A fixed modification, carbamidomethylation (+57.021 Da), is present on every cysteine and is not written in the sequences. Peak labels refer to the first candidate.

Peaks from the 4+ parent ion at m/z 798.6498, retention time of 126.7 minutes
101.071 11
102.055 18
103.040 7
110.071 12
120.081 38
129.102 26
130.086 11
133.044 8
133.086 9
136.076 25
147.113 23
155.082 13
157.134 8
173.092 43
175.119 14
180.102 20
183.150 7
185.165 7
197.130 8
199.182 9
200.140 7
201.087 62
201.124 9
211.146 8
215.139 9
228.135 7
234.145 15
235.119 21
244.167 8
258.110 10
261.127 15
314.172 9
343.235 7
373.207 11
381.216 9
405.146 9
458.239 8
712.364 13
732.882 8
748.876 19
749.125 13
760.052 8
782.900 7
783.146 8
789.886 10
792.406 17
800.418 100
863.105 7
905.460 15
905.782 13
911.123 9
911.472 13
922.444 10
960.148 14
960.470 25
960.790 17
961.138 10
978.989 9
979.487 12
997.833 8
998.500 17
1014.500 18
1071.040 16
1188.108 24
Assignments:
* 147.113 = y1 +K
* 234.145 = y2 +S
* 381.216 = y3 +F
* 712.364 = y6 +PYA
* 922.444 = y15²⁺
* 978.989 = y16²⁺ +L
* 1014.500 = y17²⁺ +A
* 1071.040 = y18²⁺ +I
* 760.052 = y19³⁺ +H
* 1188.108 = y20²⁺ +P
* 792.406 = y20³⁺
* 911.123 = y23³⁺ +EQV
* 960.148 = y24³⁺ +M[+15.9949]
* 997.833 = y25³⁺ +L
* 201.087 = b2 +AE
* 314.172 = b3 +L
* 129.102 = y1-H2O
* 130.086 = y1-NH3
* 173.092 = a2
* 183.150 = internal IP-CO
* 197.130 = internal VP
* 200.140 = internal QV-CO
* 201.124 = internal SI
* 211.146 = internal IP
* 228.135 = internal QV
* 235.119 = internal PH
* 258.110 = internal EQ
* 261.127 = internal LM[+15.9949]
* 405.146 = internal M[+15.9949]EQ
* 101.071 = imm Q
* 102.055 = imm E
* 110.071 = imm H
* 120.081 = imm F
* 133.044 = imm C(cam)
* 136.076 = imm Y
* 979.487 = y16²⁺ M+1
Possible peptides: {"AELM[+15.9949]EQVPHIALFCQENRPSIPYAFSK": "99%"}
Modified residues: oxidation on M4 | Intensity explained: 58% | Neutral mass: 3190.570 Da | Order not fixed by the main ion series: A1-E2, E5-V7, F13-I21, P22-A24

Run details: Sample organism: Homo sapiens. The proteins had been digested by trypsin. Peptides were fragmented with HCD.